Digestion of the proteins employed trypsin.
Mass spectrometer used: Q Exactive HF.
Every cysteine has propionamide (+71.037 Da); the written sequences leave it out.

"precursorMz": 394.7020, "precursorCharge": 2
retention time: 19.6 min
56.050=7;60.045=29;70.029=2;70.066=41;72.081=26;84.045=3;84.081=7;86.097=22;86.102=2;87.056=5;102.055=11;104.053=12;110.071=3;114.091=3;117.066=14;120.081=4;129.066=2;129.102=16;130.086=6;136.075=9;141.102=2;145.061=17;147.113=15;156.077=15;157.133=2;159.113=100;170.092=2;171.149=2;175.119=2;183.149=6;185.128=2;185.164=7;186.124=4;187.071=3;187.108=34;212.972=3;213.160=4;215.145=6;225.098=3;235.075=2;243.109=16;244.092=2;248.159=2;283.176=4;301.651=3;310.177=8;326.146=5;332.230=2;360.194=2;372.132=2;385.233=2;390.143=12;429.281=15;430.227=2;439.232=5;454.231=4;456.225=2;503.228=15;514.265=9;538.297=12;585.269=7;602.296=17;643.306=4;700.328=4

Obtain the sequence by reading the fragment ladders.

At charge 2+, a precursor m/z of 394.7020 gives a neutral mass of 787.389 Da.

y-ion series, C-terminus onward, starting at 19.018 (water plus a proton):
y1 156.077: +137.059 = H
y2 243.109: +87.032 = S
y3 390.143: +147.034 = M(+15.99)
y4 503.228: +113.085 = L/I
y5 602.296: +99.068 = V
The last y ion falls 186.10 short of MH+, which corresponds to a mass that would fit S + V

Result: <gap 186.10>VLM[Oxidation]SH, incomplete where a mass is shown. Mass does not tell L from I, so L stands for either.

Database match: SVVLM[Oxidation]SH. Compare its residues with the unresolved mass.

SV accounts for the 186.10 gap (calc. 186.100).
Calculated mass 787.390 Da; observed 787.389 Da.

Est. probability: 0.99
Peak annotations:
y1	156.077
y2	243.109
y3	390.143
y4	503.228
y5	602.296
y5^2	301.651
b2	187.108
y2-H2O	225.098
y3-CH4SO	326.146
y3-H2O	372.132
y4-CH4SO	439.232
y5-CH4SO	538.297
a1	60.045
a2	159.113
VL-CO internal	185.164
VL internal	213.160
M[Oxidation]S internal	235.075
VLM[Oxidation] internal	360.194
immonium V	72.081
immonium L/I	86.097
immonium M	104.053
immonium H	110.071